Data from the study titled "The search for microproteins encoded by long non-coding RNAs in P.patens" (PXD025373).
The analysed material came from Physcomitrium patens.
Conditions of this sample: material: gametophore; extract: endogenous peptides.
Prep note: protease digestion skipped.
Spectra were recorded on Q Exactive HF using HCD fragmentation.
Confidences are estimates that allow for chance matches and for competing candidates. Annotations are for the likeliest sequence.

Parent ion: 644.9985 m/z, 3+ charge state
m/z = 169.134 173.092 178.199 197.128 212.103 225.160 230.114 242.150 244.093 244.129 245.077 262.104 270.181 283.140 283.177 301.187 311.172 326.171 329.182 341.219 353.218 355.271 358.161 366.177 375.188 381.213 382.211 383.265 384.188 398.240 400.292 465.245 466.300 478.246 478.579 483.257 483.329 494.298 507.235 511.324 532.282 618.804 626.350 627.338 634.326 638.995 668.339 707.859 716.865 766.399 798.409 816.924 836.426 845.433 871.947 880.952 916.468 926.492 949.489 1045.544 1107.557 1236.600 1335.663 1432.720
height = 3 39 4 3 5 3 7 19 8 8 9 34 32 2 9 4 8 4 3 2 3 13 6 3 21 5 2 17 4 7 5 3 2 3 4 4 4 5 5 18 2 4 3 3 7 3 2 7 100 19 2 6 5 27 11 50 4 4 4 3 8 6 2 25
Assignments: [(507.235, "y4"), (949.489, "y8"), (1107.557, "y10 +GT"), (1236.600, "y11 +E"), (618.804, "y11(2+)"), (1335.663, "y12 +V"), (668.339, "y12(2+)"), (1432.720, "y13 +P"), (716.865, "y13(2+)"), (766.399, "y14(2+) +V"), (816.924, "y15(2+) +T"), (845.433, "y16(2+) +G"), (880.952, "y17(2+) +A"), (916.468, "y18(2+) +A"), (173.092, "b2 +TA"), (244.129, "b3 +A"), (707.859, "y13-18(2+)"), (836.426, "y16-18(2+)"), (871.947, "y17-18(2+)"), (283.140, "b4-18"), (384.188, "b5-18"), (483.257, "b6-18"), (638.995, "prec-18(3+)"), (169.134, "int(VP-28)"), (197.128, "int(VP)"), (212.103, "int(AGT-18)"), (230.114, "int(AGT)"), (326.171, "int(PVE)"), (329.182, "int(AGTV)")]
Interpretation: TAAGTVPVEGTGEKKHGFF - very strong
PTMs: none
Theoretical neutral mass: 1931.9741 Da
Mass error: -0.2 ppm
Intensity explained: 57%
Cleavages seen: 11 of 18
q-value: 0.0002
From protein: Dehydrin (LOC112290692, A0A7I4AP25)
Protein's organism: Physcomitrium patens
Neutral mass: 1931.974 Da
Residues the ladder does not order: G10-T11, G12-K15, H16-F19